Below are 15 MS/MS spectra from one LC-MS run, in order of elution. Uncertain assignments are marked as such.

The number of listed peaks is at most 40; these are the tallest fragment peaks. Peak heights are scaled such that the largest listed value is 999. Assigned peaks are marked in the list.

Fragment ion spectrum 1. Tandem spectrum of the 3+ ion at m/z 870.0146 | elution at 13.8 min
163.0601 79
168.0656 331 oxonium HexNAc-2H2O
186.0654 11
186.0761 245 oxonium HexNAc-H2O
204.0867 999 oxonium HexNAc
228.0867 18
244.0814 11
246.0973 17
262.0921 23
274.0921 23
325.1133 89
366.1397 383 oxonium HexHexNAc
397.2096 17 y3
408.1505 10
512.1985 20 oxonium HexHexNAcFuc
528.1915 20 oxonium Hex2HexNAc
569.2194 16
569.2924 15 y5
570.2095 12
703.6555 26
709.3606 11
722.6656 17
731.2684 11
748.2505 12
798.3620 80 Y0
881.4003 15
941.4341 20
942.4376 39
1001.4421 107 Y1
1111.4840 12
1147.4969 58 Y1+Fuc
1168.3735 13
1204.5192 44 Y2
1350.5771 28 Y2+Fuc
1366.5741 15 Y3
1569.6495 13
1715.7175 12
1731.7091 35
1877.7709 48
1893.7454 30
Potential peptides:
* N[+1809.6661]DTASYK	fairly high
Calculated mass: 2607.0216 Da | Bond coverage: 2 of 6 | Neutral mass: 2607.022 Da | Order taken from the database: N1-D2, T3-A4, S5-K7

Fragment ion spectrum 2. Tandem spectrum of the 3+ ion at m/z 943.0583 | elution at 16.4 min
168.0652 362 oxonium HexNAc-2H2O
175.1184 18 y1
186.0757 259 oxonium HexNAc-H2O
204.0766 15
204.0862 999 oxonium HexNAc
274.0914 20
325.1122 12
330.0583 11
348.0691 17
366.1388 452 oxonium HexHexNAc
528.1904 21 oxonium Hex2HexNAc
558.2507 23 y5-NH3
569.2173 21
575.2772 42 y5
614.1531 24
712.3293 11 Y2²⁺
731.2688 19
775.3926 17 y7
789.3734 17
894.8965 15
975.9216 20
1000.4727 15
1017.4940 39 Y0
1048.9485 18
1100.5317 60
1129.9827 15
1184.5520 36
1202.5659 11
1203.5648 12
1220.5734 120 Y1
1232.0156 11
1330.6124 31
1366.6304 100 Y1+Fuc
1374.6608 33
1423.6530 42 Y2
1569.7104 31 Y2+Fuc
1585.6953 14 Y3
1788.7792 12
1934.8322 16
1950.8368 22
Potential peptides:
* N[+1809.6661]QSLPSSER	fairly high
Calculated mass: 2826.1548 Da | Bond coverage: 3 of 8 | Neutral mass: 2826.153 Da | Order taken from the database: N1-Q2, S3-L4, P5-E8

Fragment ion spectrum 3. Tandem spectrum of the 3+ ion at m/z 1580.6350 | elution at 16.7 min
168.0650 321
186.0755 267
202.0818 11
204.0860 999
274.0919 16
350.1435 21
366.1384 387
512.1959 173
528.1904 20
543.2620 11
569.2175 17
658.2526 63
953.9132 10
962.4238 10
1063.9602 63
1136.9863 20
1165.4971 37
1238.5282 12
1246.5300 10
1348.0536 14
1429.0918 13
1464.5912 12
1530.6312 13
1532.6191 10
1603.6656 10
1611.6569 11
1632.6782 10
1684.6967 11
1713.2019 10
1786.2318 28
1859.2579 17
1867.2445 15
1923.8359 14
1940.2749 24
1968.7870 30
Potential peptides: not identified
Neutral mass: 4738.883 Da

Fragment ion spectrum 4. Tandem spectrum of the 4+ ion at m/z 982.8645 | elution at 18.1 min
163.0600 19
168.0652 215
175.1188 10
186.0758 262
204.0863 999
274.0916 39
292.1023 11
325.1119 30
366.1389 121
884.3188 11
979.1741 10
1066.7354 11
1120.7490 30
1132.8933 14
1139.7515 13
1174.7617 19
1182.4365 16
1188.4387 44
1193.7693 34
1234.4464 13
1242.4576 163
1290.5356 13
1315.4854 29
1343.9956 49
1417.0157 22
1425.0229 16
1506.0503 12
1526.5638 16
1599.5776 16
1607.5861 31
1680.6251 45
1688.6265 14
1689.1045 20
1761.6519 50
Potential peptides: unknown
Neutral mass: 3927.429 Da

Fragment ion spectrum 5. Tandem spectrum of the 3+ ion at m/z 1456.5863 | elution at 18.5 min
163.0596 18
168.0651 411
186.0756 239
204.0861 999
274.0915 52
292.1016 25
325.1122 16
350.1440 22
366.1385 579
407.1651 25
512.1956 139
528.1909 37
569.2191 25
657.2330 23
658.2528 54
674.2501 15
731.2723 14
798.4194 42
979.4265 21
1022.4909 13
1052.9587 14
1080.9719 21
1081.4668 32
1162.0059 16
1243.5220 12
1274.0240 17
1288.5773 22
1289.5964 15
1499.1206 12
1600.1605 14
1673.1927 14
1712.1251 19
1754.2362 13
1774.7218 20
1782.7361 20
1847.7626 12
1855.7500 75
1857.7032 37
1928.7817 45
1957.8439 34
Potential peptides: unknown
Neutral mass: 4366.737 Da

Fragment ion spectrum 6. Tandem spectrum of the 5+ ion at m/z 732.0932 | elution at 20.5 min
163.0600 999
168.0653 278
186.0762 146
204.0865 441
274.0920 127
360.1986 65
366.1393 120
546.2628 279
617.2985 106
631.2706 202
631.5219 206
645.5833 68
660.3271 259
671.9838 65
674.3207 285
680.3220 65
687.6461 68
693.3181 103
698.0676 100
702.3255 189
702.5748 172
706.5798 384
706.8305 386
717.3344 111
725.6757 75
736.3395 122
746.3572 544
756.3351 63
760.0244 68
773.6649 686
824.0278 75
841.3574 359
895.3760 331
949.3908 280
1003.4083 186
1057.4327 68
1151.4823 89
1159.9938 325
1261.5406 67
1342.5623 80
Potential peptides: unknown
Neutral mass: 3655.430 Da

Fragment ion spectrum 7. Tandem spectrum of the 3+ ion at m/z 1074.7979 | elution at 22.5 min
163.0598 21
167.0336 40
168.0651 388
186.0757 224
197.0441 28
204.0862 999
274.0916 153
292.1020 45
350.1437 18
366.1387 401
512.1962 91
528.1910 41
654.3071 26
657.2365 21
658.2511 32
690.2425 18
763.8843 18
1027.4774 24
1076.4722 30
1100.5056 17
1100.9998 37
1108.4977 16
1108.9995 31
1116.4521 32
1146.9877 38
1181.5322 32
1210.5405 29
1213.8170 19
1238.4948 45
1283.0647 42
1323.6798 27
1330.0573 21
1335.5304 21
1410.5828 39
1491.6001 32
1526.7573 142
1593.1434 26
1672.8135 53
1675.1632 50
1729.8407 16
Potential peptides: unknown
Neutral mass: 3221.372 Da

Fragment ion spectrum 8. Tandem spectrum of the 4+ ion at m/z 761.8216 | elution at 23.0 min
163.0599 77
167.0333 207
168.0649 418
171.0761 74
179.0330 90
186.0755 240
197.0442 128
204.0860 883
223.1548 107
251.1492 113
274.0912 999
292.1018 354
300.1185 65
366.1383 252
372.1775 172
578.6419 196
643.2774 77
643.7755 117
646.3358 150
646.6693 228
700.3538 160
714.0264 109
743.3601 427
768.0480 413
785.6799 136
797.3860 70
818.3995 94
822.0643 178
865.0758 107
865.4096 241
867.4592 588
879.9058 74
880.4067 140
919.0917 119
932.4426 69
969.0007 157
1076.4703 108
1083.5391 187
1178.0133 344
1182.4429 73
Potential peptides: no peptide assigned
Neutral mass: 3043.257 Da

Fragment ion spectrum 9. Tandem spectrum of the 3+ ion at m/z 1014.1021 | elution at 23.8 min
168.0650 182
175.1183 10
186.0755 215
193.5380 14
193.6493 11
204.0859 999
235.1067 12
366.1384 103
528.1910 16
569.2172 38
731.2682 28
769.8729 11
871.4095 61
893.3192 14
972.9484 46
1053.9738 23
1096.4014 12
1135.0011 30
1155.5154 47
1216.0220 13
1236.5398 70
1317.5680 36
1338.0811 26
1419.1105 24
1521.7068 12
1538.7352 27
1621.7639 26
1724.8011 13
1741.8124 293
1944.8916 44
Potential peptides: unknown
Neutral mass: 3039.284 Da

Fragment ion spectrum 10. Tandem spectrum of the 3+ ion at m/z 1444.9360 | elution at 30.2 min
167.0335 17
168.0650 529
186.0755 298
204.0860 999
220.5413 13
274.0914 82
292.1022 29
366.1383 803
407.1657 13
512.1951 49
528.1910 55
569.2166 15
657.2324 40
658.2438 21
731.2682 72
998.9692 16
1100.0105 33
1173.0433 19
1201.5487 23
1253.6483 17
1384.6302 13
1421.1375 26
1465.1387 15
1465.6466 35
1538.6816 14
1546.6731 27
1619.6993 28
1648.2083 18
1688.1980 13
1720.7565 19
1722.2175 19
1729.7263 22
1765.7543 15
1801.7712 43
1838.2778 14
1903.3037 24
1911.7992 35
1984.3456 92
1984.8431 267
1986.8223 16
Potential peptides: none found
Neutral mass: 4331.786 Da

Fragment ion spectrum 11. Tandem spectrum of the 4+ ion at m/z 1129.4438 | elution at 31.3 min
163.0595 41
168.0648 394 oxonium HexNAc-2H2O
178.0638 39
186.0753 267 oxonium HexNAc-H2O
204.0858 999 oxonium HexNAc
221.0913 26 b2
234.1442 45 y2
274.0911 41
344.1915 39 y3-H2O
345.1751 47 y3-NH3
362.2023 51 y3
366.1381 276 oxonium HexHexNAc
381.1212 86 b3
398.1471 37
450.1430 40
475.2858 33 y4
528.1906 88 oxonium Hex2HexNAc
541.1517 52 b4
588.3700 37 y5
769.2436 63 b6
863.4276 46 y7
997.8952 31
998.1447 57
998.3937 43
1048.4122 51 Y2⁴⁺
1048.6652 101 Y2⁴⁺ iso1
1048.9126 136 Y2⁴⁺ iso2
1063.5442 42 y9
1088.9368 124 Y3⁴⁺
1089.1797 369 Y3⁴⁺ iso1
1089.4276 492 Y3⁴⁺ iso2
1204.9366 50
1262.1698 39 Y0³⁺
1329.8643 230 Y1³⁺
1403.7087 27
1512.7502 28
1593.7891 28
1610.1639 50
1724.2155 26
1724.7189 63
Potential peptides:
* YGC[+57.0215]C[+57.0215]PMPNATC[+57.0215]C[+57.0215]SDHLHC[+57.0215]C[+57.0215]PQDTVC[+57.0215]DLIQSK plus an N-glycan near 730 Da; its composition is open	fairly high
Neutral mass: 4513.746 Da

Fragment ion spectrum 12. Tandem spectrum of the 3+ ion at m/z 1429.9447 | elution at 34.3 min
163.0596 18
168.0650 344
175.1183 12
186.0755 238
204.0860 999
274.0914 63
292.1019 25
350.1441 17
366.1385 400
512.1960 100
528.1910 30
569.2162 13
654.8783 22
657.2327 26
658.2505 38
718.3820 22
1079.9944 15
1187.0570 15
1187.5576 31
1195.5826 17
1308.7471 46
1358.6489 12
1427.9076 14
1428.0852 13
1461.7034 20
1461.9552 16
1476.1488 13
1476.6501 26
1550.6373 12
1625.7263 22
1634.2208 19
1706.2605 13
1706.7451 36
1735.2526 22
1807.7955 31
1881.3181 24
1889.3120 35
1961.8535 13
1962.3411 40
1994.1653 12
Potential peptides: unidentified
Neutral mass: 4286.812 Da

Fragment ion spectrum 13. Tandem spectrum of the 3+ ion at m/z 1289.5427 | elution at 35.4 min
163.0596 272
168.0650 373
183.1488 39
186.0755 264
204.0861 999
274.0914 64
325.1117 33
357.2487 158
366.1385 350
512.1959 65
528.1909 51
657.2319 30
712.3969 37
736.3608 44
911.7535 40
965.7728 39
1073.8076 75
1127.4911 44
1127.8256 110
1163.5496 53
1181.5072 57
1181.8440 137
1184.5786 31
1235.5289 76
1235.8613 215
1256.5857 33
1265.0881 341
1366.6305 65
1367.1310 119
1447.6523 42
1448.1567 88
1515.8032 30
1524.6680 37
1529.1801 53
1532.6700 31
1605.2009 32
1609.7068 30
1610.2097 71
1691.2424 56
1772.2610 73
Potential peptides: no confident match
Neutral mass: 3865.606 Da

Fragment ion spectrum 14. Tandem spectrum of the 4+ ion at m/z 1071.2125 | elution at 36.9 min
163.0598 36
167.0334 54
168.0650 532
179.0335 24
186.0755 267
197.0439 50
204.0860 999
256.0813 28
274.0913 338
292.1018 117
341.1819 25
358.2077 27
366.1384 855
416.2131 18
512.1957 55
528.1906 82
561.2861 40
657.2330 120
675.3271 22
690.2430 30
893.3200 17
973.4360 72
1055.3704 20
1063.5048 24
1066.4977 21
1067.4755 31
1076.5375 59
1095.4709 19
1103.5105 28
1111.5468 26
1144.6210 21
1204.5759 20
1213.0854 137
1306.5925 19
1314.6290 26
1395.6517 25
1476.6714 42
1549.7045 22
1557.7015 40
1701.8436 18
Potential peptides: no peptide assigned
Neutral mass: 4280.821 Da

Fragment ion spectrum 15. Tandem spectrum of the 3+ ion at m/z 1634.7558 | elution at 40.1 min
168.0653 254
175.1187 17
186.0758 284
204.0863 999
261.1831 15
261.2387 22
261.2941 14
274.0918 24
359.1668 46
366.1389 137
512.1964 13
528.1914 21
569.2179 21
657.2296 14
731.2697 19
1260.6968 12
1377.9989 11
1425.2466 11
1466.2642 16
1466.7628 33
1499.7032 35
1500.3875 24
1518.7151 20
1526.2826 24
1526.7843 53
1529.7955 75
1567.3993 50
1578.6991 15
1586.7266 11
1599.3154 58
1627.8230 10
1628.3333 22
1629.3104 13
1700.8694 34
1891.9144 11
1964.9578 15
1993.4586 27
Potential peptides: no reliable match
Neutral mass: 4901.246 Da

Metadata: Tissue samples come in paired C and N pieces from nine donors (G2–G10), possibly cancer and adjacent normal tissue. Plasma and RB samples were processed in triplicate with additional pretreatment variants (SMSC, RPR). Proteins were digested with trypsin. The technique used to fragment the peptides was HCD.